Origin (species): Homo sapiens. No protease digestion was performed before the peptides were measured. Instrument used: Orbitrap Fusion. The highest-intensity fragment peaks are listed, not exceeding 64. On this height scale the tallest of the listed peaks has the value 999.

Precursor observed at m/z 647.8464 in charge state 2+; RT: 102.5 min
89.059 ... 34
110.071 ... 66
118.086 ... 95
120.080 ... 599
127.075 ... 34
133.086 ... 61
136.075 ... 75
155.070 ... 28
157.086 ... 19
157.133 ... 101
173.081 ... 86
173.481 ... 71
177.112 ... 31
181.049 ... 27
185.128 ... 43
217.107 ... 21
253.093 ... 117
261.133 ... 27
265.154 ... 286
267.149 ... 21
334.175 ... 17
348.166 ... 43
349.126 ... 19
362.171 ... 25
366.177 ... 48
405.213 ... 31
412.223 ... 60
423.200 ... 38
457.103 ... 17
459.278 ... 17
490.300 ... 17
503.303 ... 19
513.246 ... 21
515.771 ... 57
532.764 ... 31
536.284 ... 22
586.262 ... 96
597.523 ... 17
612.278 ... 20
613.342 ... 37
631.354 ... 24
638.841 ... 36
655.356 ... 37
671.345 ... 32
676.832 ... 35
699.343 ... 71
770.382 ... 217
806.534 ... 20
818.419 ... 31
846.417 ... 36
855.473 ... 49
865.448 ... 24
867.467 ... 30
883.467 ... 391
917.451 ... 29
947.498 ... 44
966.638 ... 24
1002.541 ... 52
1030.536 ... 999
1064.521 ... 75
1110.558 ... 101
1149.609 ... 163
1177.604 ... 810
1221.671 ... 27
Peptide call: ALYGIHDIFFV
Estimated probability: 99%
PTMs: none
Molecular formula: C65H91N13O15
From protein: Centriolar coiled-coil protein of 110 kDa (CCP110, O43303)
Organism: Homo sapiens
Observed mass: 1293.678 Da
Order not shown by the fragments: A1-L2, I5-H6
Identified fragments:
- 1030.536: b9
- 1177.604: b10
- 120.080: imm. F
- 883.467: b8
- 265.154: y2
- 770.382: b7
- 1149.609: a10
- 253.093: int. HD
- 157.133: a2
- 1110.558: y9
- 118.086: y1
- 136.075: imm. Y
- 110.071: imm. H
- 412.223: y3
- 515.771: b9(2+)
- 1002.541: a9
- 855.473: a8
- 366.177: int. IHD
- 947.498: y8
- 185.128: b2
- 423.200: int. GIHD
- 655.356: b6
- 638.841: prec-18(2+)
- 405.213: b4
- 513.246: int. HDIF
- 334.175: int. LYG